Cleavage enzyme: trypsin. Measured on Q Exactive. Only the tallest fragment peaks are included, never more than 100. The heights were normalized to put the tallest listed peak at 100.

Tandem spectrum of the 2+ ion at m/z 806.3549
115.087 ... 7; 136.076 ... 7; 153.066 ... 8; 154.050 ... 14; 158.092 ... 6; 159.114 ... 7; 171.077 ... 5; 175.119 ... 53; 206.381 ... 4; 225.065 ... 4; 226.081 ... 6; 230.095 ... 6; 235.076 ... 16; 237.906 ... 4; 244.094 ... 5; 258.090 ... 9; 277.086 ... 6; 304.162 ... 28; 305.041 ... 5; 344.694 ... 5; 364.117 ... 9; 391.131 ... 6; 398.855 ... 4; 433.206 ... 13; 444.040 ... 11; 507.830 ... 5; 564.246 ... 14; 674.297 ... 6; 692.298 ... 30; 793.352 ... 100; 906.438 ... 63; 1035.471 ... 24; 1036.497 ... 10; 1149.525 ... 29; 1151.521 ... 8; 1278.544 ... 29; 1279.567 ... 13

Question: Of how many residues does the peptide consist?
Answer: 13 residues long.

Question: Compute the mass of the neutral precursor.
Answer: Evaluating 2 × (m/z − 1.00728) gives 1610.695 Da.

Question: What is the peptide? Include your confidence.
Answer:
* VSM[Oxidation]ENELTQMEER, 99%

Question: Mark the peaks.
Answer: 158.092 y1-NH3+, 159.114 a2+, 175.119 y1+, 226.081 int EN-H2O, 235.076 int SM[Oxidation], 244.094 int EN, 277.086 int M[Oxidation]E, 304.162 y2+, 364.117 int SM[Oxidation]E, 391.131 int M[Oxidation]EN, 433.206 y3+, 564.246 y4+, 674.297 y5-H2O+, 692.298 y5+, 793.352 y6+, 906.438 y7+, 1035.471 y8+, 1149.525 y9+

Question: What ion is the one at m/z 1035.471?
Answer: m/z 1035.471 is y8+: the last 8 residues (ELTQMEER), charge 1+.

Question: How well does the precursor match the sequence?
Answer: Theoretical m/z = 806.3531, thus error = +2.2 ppm.

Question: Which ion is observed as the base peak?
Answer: The annotation at m/z 793.352 is y6+, which stands for the last 6 residues (TQMEER), charge 1+.